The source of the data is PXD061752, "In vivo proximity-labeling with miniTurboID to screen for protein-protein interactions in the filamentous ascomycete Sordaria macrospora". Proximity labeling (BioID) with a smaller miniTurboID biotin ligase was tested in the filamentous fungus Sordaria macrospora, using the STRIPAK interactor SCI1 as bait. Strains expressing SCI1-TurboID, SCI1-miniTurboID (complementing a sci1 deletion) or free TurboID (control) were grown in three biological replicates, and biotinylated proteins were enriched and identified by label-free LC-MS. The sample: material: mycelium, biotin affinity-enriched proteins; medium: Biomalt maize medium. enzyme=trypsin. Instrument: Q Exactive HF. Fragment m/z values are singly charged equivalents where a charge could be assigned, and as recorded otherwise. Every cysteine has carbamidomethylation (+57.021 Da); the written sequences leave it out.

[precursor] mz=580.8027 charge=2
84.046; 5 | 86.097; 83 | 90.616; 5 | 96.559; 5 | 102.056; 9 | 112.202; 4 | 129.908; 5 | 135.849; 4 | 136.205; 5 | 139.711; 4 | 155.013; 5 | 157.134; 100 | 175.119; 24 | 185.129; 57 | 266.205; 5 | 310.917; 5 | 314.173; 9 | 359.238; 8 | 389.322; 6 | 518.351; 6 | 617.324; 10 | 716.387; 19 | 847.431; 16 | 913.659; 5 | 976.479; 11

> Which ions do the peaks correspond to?
  175.119 y1
  359.238 y3
  617.324 y5
  716.387 y6
  847.431 y7
  976.479 y8
  185.129 b2
  314.173 b3
  157.134 a2
  84.046 immonium E-H2O
  86.097 immonium L/I
  102.056 immonium E

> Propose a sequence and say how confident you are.
* ALEMVEEALR | 0.99

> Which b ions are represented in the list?
b2 and b3.

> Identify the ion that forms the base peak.
m/z 157.134: a2, the first 2 residues (AL), charge 1+, minus CO.

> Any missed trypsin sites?
Missed cleavages: none.